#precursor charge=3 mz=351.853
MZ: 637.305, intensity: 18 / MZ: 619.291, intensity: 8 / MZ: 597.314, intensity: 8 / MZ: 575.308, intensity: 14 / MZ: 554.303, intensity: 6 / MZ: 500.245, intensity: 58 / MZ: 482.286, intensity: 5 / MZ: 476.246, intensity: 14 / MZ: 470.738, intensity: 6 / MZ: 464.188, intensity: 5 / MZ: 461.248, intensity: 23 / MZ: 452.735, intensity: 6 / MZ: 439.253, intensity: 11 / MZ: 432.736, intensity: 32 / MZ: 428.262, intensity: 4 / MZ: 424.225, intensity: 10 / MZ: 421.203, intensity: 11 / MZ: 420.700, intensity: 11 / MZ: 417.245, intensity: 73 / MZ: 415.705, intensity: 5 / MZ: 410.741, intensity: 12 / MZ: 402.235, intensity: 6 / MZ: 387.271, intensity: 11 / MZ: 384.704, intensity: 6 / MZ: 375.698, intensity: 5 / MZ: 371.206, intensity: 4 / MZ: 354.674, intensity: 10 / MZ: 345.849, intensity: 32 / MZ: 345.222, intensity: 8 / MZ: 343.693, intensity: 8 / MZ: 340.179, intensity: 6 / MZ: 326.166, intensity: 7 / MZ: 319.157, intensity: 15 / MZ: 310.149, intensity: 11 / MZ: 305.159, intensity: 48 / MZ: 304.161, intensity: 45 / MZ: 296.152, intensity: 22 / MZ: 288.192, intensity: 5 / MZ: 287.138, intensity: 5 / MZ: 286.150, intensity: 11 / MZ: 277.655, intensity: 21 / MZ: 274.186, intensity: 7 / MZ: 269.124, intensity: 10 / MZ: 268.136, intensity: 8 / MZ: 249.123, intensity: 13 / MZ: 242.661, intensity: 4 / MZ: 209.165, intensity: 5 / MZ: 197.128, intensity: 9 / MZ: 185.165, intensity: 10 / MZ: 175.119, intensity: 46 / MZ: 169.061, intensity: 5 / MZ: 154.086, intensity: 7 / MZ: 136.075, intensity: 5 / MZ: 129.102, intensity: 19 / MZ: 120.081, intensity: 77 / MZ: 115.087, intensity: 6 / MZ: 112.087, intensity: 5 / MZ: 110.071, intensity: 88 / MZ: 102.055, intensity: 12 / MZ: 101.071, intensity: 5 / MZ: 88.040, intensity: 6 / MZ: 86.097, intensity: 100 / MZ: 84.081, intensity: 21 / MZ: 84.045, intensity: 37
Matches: {"ERVDHLER": "99%"}
Calculated mass: 1052.5363 Da
Backbone bonds with an ion: 5 of 7
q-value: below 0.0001
Protein match: Coenzyme F420-dependent N5,N10-methenyltetrahydromethanopterin reductase (RAM_47445, A0A9R0UFI4)
Precursor neutral mass: 1052.537 Da
Explained peaks: 86.097 is L/I immonium | 110.071 is H immonium | 417.245 is y3 | 500.245 is b4 | 175.119 is y1 | 304.161 is y2 | 84.045 is E-H2O immonium | 345.849 is p-H2O+++ | 277.655 is y4++ | 637.305 is b5 | 319.157 is b5++ | 102.055 is a1 | 286.150 is b2 | 310.149 is b5-H2O++ | 269.124 is b2-NH3 | 619.291 is b5-H2O | 326.166 is y5-H2O++ | 88.040 is D immonium | 554.303 is y4 | 384.704 is y6++ | 112.087 is R-NH3 immonium | 375.698 is b6++ | 287.138 is y2-NH3

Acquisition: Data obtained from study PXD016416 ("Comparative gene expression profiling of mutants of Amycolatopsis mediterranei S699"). The sample derives from Amycolatopsis mediterranei S699. Sample details: material: cells. The digestion used trypsin. The instrument used was Q Exactive.